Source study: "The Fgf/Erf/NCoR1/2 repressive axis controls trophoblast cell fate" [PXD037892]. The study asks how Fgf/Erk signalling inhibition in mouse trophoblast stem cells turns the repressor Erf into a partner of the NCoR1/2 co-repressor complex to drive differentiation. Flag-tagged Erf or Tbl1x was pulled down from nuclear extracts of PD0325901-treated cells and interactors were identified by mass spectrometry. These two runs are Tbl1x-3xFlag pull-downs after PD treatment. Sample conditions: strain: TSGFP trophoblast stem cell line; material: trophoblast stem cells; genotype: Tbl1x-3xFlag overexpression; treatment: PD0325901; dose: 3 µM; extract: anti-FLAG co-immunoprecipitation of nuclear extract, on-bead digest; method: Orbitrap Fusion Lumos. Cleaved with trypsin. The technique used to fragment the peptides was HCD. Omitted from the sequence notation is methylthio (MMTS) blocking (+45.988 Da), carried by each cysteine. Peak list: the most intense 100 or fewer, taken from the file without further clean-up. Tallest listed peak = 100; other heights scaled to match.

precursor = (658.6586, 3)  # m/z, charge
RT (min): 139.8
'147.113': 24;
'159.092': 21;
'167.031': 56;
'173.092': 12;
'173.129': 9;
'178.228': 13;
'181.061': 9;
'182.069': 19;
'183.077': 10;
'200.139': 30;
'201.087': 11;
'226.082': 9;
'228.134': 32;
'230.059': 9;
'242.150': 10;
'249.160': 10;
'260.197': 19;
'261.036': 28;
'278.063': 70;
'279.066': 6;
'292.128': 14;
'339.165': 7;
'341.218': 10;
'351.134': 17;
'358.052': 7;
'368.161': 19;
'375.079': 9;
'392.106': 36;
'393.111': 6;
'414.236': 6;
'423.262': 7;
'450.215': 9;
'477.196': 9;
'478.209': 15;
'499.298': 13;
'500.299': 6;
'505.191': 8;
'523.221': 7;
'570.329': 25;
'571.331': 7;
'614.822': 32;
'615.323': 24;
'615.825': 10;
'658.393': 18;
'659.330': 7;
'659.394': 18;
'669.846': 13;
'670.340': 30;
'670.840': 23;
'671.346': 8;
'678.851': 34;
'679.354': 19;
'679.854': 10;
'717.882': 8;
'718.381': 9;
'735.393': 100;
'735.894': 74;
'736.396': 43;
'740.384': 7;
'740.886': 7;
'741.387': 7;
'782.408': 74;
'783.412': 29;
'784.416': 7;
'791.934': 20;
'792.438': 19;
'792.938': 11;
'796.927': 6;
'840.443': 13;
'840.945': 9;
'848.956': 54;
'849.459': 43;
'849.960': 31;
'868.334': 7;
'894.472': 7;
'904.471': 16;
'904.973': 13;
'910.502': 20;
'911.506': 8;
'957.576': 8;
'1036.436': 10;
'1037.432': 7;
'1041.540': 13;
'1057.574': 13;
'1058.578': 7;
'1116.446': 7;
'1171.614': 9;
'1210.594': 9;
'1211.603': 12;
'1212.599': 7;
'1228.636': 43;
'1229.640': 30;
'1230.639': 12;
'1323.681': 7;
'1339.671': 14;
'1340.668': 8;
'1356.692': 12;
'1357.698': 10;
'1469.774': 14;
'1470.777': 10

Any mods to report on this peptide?
Modifications to report: none.

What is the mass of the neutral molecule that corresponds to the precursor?
1972.954 Da, the result of (m/z minus 1.00728) times 3.

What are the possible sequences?
CQNILQGNFKPDFYLK (99%)

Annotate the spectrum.
y12 2+ (735.393) | y12 2+ isotope (735.894) | y6 (782.408) | b2 (278.063) | y14 2+ (848.956) | y14 2+ isotope (849.459) | y12 2+ 2nd isotope (736.396) | y10 (1228.636) | b3 (392.106) | y11 2+ (678.851) | y10 2+ (614.822) | NI internal (228.134) | y14 2+ 2nd isotope (849.960) | y10 isotope (1229.640) | NI-CO internal (200.139) | y11-NH3 2+ (670.340) | y6 isotope (783.412) | b2-NH3 (261.036) | y4 (570.329) | y1 (147.113) | y10 2+ isotope (615.323) | y11-NH3 2+ isotope (670.840) | y13 2+ (791.934) | y7 (910.502) | y11 2+ isotope (679.354) | y13 2+ isotope (792.438) | y2 (260.197) | y15-NH3 2+ (904.471) | y11-NH3 (1339.671) | y12 (1469.774) | y8 (1057.574) | y14-NH3 2+ (840.443) | y15-NH3 2+ isotope (904.973) | y11-H2O 2+ (669.846) | y10-NH3 (1211.603) | y11 (1356.692) | y10 2nd isotope (1230.639) | y13 2+ 2nd isotope (792.938) | y10 2+ 2nd isotope (615.825) | LQ internal (242.150) | y11 2+ 2nd isotope (679.854) | y11 isotope (1357.698) | NIL internal (341.218) | y12 isotope (1470.777) | b3-NH3 (375.079) | y14-NH3 2+ isotope (840.945) | y9 (1171.614) | a4 (477.196) | y11-NH3 2+ 2nd isotope (671.346) | y7 isotope (911.506) | b4 (505.191) | y11-NH3 isotope (1340.668) | y6 2nd isotope (784.416) | y3 (423.262) | y4 isotope (571.331) | y10-NH3 isotope (1212.599) | PDFY internal (523.221) | y8 isotope (1058.578) | b2 isotope (279.066) | b3 isotope (393.111)

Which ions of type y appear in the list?
y1, y2, y3, y4, y6, y7, y8, y9, y10, y11, y12, y13 and y14.

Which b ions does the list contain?
b2, b3 and b4.

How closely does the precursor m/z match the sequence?
0.0 ppm, based on a calculated m/z of 658.6586.